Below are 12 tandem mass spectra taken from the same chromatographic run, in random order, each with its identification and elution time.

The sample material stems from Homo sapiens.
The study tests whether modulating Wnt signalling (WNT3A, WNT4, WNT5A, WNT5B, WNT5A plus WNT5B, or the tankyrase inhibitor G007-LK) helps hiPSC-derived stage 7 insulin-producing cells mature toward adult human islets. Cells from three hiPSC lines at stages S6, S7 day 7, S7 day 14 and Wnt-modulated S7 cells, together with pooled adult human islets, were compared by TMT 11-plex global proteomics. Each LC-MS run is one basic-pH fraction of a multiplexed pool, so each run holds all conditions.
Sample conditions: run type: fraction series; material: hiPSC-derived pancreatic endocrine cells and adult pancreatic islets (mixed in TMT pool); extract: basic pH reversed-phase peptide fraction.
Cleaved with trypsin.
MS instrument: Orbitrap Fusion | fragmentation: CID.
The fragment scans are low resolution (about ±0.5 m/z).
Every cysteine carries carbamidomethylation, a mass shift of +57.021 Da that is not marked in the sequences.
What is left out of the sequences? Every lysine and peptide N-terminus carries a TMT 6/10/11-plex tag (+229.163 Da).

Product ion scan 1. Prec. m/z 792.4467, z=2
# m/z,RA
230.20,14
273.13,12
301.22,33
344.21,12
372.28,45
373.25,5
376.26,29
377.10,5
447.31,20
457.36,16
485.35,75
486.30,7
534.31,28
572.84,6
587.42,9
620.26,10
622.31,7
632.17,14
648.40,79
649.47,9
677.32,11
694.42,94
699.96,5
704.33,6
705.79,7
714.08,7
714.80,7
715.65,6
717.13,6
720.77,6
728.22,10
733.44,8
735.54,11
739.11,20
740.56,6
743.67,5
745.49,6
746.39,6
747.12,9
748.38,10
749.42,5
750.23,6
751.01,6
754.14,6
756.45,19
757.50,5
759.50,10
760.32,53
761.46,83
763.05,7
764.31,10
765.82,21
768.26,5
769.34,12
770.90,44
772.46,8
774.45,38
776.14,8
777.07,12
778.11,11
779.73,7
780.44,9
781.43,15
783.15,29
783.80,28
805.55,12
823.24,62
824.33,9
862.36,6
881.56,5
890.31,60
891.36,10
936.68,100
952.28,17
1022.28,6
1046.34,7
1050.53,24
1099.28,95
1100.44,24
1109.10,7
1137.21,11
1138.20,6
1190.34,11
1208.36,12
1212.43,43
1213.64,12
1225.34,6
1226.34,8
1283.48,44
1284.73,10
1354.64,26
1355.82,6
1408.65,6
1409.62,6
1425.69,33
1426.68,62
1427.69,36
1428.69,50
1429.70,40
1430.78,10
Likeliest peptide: AALYLECSAK
Assignment confidence: 99%
Other candidates: nothing close
Peaks accounted for:
* 936.68 = y6+
* 1099.28 = y7+
* 694.42 = y4+
* 761.46 = b5+
* 648.40 = b4+
* 485.35 = b3+
* 823.24 = y5+
* 890.31 = b6+
* 372.28 = b2+
* 1283.48 = y9+
* 1212.43 = y8+
* 301.22 = b1+
* 376.26 = y1+
* 534.31 = y3+
* 1050.53 = b7+
* 1100.44 = y7+ M+1
* 447.31 = y2+
* 457.36 = a3+
* 344.21 = a2+
* 273.13 = a1+
* 677.32 = y4-NH3+
* 620.26 = a4+
* 891.36 = b6+ M+1
* 824.33 = y5+ M+1
* 649.47 = b4+ M+1
* 486.30 = b3+ M+1
* 373.25 = b2+ M+1
* 377.10 = y1+ M+1
Elution time: 61.8 minutes

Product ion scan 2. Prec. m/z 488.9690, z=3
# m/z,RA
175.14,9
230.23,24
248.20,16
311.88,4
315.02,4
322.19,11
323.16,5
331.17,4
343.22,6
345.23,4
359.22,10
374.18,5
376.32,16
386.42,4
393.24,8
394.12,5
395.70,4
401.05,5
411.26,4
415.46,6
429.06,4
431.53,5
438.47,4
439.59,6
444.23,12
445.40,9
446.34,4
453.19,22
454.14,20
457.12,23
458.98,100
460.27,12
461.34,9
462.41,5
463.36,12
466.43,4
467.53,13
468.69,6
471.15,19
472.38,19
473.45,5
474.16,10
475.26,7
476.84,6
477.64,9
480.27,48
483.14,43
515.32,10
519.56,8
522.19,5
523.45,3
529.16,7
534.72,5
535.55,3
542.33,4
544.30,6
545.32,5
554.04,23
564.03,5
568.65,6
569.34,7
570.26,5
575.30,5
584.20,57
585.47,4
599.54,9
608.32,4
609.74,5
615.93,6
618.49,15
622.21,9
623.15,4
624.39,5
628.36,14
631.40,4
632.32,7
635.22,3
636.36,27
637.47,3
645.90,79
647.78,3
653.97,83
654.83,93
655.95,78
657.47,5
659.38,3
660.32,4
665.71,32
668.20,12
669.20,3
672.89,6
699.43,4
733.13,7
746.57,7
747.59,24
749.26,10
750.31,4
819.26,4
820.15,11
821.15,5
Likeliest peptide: EYNLALKR
Assignment confidence: 95%
Other candidates: nothing close
Peaks accounted for:
* 645.90 = b7++
* 483.14 = p-H2O+++
* 636.36 = b3+
* 554.04 = y7++
* 472.38 = y6++
* 628.36 = y3-NH3+
* 467.53 = b6++
* 749.26 = b4+
* 359.22 = b1+
* 515.32 = y2-NH3+
* 175.14 = y1+
* 522.19 = b2+
* 750.31 = b4+ M+1
* 637.47 = b3+ M+1
Elution time: 39.1 minutes

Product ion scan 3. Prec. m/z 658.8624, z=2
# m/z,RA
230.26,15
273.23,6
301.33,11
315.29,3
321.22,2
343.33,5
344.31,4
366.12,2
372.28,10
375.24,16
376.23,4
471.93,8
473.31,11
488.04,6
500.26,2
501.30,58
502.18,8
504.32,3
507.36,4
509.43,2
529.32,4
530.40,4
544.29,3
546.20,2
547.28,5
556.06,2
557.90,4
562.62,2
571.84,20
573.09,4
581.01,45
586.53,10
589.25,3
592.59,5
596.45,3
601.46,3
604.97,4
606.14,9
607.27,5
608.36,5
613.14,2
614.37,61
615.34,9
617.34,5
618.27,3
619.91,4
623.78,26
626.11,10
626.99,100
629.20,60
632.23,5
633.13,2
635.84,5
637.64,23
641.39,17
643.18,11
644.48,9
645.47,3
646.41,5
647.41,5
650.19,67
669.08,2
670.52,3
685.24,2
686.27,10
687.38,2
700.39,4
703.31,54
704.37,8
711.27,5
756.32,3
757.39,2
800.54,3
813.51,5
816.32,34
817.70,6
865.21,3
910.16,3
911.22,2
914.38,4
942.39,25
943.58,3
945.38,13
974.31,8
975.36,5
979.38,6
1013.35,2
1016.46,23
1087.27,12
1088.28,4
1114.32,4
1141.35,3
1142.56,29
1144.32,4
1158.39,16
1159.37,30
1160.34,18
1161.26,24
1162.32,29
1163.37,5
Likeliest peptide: AAELPPGNYR
Assignment confidence: 99%
Other candidates: nothing close
Peaks accounted for:
* 650.19 = p-H2O++
* 614.37 = b4+
* 501.30 = b3+
* 703.31 = y6+
* 816.32 = y7+
* 1142.56 = b9+
* 1016.46 = y9+
* 945.38 = y8+
* 301.33 = b1+
* 473.31 = a3+ or y8++
* 372.28 = b2+
* 686.27 = y6-NH3+
* 606.14 = y5+
* 615.34 = b4+ M+1
* 704.37 = y6+ M+1
* 502.18 = b3+ M+1
* 273.23 = a1+
* 607.27 = y5+ M+1
* 589.25 = y5-NH3+
* 687.38 = y6-NH3+ M+1
Elution time: 28.9 minutes

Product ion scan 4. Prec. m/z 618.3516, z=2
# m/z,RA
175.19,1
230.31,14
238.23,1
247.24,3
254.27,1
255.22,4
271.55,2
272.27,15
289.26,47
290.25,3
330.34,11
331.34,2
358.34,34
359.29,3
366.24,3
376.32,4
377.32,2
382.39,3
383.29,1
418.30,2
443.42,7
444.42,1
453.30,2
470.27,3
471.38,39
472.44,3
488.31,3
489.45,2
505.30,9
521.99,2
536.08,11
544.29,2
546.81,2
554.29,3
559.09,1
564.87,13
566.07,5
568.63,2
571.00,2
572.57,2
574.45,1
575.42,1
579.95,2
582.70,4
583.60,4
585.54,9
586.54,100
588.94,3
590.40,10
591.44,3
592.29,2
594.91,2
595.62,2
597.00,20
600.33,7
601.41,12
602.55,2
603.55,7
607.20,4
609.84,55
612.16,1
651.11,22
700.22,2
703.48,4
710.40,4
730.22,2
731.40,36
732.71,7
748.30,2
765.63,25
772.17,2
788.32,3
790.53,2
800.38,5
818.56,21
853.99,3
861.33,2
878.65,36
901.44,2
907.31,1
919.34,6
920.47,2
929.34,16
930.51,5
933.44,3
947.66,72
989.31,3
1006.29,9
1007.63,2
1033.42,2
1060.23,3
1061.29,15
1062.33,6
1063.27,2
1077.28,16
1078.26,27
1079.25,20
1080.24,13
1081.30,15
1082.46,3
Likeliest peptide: QLFLSENR
Assignment confidence: 99%
Other candidates: nothing close
Peaks accounted for:
* 947.66 = b6+
* 609.84 = p-H2O++
* 289.26 = y2+
* 471.38 = b2+
* 878.65 = y7+
* 358.34 = b1+
* 765.63 = y6+
* 818.56 = b5+
* 272.27 = y2-NH3+
* 601.41 = b3-NH3+ or y5-NH3+
* 330.34 = a1+
* 590.40 = a3+
* 505.30 = y4+
* 443.42 = a2+
* 488.31 = y4-NH3+
* 472.44 = b2+ M+1
* 359.29 = b1+ M+1
* 453.30 = b2-H2O+
Elution time: 43.5 minutes

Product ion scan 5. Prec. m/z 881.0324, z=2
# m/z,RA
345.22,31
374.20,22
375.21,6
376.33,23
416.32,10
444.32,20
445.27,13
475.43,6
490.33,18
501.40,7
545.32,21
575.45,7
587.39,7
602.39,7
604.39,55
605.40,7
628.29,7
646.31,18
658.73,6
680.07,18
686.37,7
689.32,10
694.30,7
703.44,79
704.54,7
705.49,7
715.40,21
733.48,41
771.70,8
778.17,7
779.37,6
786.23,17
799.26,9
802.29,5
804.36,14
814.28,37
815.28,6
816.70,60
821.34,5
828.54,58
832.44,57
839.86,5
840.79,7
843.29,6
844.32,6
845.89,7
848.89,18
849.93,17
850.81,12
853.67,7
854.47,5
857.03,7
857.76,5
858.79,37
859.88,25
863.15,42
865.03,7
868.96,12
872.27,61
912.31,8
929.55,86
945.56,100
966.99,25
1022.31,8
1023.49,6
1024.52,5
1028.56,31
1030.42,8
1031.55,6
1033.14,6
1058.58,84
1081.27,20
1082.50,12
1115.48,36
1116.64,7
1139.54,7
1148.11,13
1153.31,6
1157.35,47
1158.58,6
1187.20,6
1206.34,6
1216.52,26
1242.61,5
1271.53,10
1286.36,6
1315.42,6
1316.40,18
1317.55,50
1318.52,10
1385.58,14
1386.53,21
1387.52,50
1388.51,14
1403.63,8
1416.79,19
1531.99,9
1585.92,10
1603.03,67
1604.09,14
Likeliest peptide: DVTTSVLIVNNK
Assignment confidence: 99%
Other candidates: nothing close
Peaks accounted for:
* 945.56 = b7+
* 929.55 = y6+
* 1058.58 = b8+
* 703.44 = y4+
* 872.27 = p-H2O++
* 816.70 = y5+
* 832.44 = b6+
* 604.39 = y3+
* 1317.55 = y10+
* 733.48 = b5+
* 1115.48 = y8+
* 345.22 = b1+
* 1028.56 = y7+
* 1216.52 = y9+
* 376.33 = y1+
* 545.32 = b3+
* 715.40 = b5-H2O+
* 444.32 = b2+
* 1416.79 = y11+
* 646.31 = b4+
* 490.33 = y2+
* 1385.58 = b11+
* 1318.52 = y10+ M+1
* 1271.53 = b10+
* 416.32 = a2+
* 587.39 = y3-NH3+
* 686.37 = y4-NH3+
* 705.49 = a5+
* 1116.64 = y8+ M+1
* 704.54 = y4+ M+1
* 605.40 = y3+ M+1
* 1139.54 = b9-H2O+
* 628.29 = b4-H2O+
Elution time: 92.9 minutes

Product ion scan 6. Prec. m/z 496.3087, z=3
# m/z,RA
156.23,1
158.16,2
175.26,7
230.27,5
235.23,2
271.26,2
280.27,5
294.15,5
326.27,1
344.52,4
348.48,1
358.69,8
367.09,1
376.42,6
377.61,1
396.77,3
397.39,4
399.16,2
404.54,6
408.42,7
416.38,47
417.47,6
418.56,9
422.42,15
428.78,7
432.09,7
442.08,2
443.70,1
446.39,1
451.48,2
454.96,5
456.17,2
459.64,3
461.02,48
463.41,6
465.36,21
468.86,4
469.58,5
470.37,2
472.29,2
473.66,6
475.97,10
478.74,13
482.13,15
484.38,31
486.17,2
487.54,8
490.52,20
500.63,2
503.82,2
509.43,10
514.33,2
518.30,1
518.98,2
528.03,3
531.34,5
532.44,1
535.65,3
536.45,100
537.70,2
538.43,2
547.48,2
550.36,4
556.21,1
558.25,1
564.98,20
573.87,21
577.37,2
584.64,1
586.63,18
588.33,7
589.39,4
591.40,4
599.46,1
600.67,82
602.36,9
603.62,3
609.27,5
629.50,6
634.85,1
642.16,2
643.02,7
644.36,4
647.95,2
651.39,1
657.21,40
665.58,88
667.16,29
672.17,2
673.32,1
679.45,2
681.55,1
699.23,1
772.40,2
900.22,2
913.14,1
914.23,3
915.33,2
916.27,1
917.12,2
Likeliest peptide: KQQLDGALR
Assignment confidence: 99%
Other candidates: nothing close
Peaks accounted for:
* 536.45 = b5++
* 600.67 = b7++
* 416.38 = y4+
* 657.21 = b8++
* 490.52 = p-H2O+++
* 564.98 = b6++
* 422.42 = b3++
* 478.74 = b4++
* 175.26 = y1+
* 417.47 = y4+ M+1
* 531.34 = y5+
* 644.36 = y6+
* 772.40 = y7+
* 532.44 = y5+ M+1
Elution time: 27.9 minutes

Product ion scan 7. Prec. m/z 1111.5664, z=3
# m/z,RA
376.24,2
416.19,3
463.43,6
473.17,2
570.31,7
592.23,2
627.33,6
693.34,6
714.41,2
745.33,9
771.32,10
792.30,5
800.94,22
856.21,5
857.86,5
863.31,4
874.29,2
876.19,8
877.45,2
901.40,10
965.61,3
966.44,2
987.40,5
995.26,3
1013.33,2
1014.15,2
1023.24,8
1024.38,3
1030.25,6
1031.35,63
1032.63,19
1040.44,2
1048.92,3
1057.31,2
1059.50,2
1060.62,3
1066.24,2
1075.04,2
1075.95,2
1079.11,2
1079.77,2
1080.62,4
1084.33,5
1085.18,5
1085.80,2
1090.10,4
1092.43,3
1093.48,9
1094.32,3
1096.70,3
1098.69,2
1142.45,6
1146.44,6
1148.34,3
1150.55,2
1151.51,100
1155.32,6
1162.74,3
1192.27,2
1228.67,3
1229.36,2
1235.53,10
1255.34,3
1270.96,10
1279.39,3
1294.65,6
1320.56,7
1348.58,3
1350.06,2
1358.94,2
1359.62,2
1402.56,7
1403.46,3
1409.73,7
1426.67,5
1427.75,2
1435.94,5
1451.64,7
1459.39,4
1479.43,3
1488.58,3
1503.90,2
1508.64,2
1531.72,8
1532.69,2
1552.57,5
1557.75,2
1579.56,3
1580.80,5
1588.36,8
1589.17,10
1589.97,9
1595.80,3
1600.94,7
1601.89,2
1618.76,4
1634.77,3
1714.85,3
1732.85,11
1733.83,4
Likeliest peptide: GEVTEMFSYEESNPKDPAAVTESK
Assignment confidence: 99%
Other candidates: nothing close
Peaks accounted for:
* 1151.51 = b16++
* 1031.35 = y8+
* 800.94 = b12-H2O++ or y11++
* 1732.85 = b13+
* 901.40 = y13++
* 1235.53 = b18++
* 1270.96 = b19++
* 745.33 = b5+
* 1023.24 = b7+
* 1531.72 = b11+
* 876.19 = b6+
* 1320.56 = b20++
* 1600.94 = y11+
* 1402.56 = b10+
* 1409.73 = y21++
* 693.34 = y4+
* 1294.65 = y19++
* 792.30 = y5+
* 1733.83 = b13+ M+1
* 1459.39 = y22++
* 1618.76 = b12+
* 1092.43 = b8-H2O+
* 1403.46 = b10+ M+1
* 416.19 = b2+
* 1714.85 = y12+
* 1024.38 = b7+ M+1
* 376.24 = y1+
* 1532.69 = b11+ M+1
* 592.23 = y3+
* 1503.90 = y10+
* 1601.89 = y11+ M+1
Elution time: 122.9 minutes

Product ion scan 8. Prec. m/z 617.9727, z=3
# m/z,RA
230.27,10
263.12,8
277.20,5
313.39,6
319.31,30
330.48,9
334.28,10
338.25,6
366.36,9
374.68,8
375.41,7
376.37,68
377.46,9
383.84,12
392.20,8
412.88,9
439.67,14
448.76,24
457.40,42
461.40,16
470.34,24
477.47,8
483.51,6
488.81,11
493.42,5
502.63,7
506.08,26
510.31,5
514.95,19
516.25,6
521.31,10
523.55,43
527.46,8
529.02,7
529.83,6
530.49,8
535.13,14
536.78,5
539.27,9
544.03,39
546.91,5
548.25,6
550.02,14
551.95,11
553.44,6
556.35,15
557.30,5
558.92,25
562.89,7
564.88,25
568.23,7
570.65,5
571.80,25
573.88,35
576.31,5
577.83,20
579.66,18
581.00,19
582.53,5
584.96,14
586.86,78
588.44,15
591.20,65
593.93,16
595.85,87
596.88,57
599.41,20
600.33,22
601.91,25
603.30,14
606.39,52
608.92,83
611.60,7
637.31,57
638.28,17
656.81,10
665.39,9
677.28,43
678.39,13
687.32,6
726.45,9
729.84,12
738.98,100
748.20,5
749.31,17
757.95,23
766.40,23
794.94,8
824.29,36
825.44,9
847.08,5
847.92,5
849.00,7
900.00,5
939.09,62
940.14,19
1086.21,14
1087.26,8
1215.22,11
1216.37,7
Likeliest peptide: M[+15.9949]AGTAFDFENM[+15.9949]K
Assignment confidence: 99%
Other candidates: nothing close
Peaks accounted for:
* 738.98 = b11++
* 376.37 = y1+
* 637.31 = y3+
* 606.39 = b4+
* 523.55 = y2+
* 677.28 = b5+
* 457.40 = y5++
* 544.03 = b8++
* 824.29 = b6+
* 319.31 = y3++
* 470.34 = b7++
* 766.40 = y4+
* 599.41 = b9-H2O++
* 514.95 = y6++
* 749.31 = y4-NH3+
* 638.28 = y3+ M+1
* 461.40 = b7-H2O++
* 588.44 = y7++
* 678.39 = b5+ M+1
* 383.84 = y4++
* 825.44 = b6+ M+1
* 377.46 = y1+ M+1
* 665.39 = b10++ or y9-H2O++
* 412.88 = b6++
Elution time: 61.9 minutes

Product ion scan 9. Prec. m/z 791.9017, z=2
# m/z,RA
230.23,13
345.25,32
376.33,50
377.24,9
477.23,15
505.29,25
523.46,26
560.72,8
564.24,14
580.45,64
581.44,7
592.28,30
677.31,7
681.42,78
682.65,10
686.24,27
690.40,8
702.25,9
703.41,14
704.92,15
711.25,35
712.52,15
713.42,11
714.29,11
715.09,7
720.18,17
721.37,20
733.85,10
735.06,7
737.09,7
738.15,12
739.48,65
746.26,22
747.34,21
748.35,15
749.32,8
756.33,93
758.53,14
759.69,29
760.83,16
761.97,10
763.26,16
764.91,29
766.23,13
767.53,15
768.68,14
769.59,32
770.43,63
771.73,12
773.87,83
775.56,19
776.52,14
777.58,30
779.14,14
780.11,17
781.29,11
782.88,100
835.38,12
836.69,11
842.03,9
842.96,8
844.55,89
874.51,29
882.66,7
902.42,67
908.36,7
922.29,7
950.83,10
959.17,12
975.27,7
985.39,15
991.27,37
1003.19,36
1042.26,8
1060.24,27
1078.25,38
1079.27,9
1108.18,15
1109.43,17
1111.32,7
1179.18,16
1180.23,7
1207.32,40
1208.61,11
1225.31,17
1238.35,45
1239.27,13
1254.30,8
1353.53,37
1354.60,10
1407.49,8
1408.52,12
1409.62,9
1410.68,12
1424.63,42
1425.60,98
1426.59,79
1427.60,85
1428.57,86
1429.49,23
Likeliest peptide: DCSFYTGFK
Assignment confidence: 99%
Other candidates: nothing close
Peaks accounted for:
* 782.88 = p-H2O++
* 844.55 = y5+
* 681.42 = y4+
* 902.42 = b5+
* 739.48 = b4+
* 580.45 = y3+
* 376.33 = y1+
* 1238.35 = y8+
* 1207.32 = b8+
* 991.27 = y6+
* 345.25 = b1+
* 592.28 = b3+
* 523.46 = y2+
* 505.29 = b2+
* 721.37 = b4-H2O+
* 477.23 = a2+
* 985.39 = b6-H2O+
* 564.24 = a3+
* 1239.27 = y8+ M+1
* 377.24 = y1+ M+1
* 581.44 = y3+ M+1
Elution time: 72.7 minutes

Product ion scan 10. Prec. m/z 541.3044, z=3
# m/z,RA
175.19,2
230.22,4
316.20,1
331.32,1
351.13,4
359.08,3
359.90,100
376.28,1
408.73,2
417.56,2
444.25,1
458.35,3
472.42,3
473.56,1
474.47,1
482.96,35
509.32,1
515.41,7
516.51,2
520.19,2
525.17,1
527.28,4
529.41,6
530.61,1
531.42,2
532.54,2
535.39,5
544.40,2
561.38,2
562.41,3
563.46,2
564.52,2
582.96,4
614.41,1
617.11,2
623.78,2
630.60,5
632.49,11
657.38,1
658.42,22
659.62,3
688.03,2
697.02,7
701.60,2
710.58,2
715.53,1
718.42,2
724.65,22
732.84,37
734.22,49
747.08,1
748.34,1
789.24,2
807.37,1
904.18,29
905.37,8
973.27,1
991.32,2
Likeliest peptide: EVAEMDSVKR
Assignment confidence: 99%
Other candidates: nothing close
Peaks accounted for:
* 359.90 = y4++
* 482.96 = y6++
* 904.18 = b6+
* 724.65 = b9++
* 658.42 = b4+
* 632.49 = y9++
* 905.37 = b6+ M+1
* 515.41 = y2-NH3+
* 529.41 = b3+
* 582.96 = y8++
* 458.35 = b2+
* 359.08 = b1+
* 532.54 = y2+
* 175.19 = y1+
* 417.56 = y5++
* 516.51 = y2-NH3+ M+1
Elution time: 30.2 minutes

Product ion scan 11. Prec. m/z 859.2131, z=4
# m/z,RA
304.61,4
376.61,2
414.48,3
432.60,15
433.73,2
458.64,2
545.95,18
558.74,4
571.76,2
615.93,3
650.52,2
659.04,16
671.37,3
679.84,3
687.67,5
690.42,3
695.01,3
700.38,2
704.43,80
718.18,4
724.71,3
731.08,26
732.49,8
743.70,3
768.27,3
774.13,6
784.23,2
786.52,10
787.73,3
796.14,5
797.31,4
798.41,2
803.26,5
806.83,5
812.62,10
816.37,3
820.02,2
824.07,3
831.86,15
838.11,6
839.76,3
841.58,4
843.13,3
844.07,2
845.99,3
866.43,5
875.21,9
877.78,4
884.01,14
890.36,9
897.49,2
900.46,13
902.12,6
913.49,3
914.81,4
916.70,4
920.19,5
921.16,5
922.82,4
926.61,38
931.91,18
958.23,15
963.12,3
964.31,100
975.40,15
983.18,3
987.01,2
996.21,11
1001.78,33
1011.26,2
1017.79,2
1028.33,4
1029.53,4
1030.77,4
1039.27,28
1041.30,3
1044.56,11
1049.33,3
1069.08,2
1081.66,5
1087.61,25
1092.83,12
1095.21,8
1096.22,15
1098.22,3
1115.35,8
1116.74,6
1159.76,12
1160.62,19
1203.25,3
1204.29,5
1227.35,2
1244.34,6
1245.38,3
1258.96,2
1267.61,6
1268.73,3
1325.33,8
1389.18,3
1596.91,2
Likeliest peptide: LASSEGFQKPSASLSQLESQNQLLQER
Assignment confidence: 99%
Other candidates: nothing close
Peaks accounted for:
* 1001.78 = y25-H2O+++ or b24+++
* 1039.27 = b16++
* 1160.62 = b18++
* 931.91 = b14++
* 831.86 = b12++
* 975.40 = b15++
* 900.46 = y7+
* 786.52 = y6+
* 875.21 = b13++
* 414.48 = b2+
Elution time: 144.4 minutes

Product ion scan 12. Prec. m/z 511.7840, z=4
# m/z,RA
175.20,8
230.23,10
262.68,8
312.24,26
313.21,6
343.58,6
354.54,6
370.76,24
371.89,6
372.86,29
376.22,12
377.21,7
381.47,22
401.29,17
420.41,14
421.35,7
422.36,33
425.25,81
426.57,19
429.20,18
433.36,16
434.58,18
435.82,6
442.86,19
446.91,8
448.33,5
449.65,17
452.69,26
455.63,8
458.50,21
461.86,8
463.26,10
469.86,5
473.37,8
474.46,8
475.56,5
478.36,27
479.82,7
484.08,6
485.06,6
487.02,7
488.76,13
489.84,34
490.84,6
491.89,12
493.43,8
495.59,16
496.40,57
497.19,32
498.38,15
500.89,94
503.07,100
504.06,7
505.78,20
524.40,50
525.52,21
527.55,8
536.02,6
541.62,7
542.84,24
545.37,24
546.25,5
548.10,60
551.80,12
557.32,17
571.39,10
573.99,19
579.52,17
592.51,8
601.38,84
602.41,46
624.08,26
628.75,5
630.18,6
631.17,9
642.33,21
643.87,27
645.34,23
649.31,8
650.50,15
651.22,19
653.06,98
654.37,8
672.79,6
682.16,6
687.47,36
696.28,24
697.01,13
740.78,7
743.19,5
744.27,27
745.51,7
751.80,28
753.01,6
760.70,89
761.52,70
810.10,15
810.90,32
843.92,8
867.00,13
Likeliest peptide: FRLDNTLGGTSEVIHR
Assignment confidence: 99%
Other candidates: nothing close
Peaks accounted for:
* 653.06 = b10++
* 760.70 = b12++
* 425.25 = y3+
* 524.40 = y4+
* 687.47 = b11-H2O++
* 810.90 = b13++
* 478.36 = y9++
* 312.24 = y2+
* 545.37 = b7++
* 370.76 = y6++
* 381.47 = b4++
* 525.52 = y4+ M+1
* 642.33 = y12++
* 573.99 = b8++
* 867.00 = b14++
* 175.20 = y1+
Elution time: 73.3 minutes